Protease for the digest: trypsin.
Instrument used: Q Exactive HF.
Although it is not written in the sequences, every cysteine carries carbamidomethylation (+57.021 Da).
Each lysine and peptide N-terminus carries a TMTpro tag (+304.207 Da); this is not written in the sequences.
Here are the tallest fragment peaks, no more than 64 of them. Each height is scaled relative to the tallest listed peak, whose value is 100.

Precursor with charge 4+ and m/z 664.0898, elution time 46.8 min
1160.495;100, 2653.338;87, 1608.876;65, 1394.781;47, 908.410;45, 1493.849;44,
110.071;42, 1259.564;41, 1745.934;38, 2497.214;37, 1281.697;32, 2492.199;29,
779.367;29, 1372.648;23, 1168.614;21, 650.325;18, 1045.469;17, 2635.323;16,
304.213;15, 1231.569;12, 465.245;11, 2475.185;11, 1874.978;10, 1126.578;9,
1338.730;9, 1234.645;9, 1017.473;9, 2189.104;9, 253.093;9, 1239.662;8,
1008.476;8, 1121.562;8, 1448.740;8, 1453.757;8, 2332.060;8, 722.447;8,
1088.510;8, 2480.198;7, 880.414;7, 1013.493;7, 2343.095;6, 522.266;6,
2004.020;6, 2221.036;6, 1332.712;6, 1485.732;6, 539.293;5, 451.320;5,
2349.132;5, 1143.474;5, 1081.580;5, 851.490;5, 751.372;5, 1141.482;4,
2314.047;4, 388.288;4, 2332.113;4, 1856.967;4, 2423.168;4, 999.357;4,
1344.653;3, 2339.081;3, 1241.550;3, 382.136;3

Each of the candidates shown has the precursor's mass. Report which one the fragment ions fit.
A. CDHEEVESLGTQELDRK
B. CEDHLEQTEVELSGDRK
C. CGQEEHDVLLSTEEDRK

Chosen: C (CGQEEHDVLLSTEEDRK).

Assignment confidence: secure
Fragment annotation: {"Imm-H": 110.07, "int. HD": 253.09, "y2++": 304.21, "int. EHD": 382.14, "y1": 451.32, "b1": 465.25, "b2": 522.27, "b3": 650.33, "y3": 722.45, "a4": 751.37, "b4": 779.37, "y4": 851.49, "a5": 880.41, "b5": 908.41, "a6": 1017.47, "b6": 1045.47, "y6": 1081.58, "b7-NH3": 1143.47, "b7": 1160.50, "y7": 1168.61, "a8": 1231.57, "b8-H2O": 1241.55, "b8": 1259.56, "y8": 1281.70, "a9": 1344.65, "b9": 1372.65, "y9": 1394.78, "b10": 1485.73, "y10": 1493.85, "y11": 1608.88, "y12": 1745.93, "y13-H2O": 1856.97, "y13": 1874.98, "y14": 2004.02, "y16": 2189.10, "precursor": 2653.34}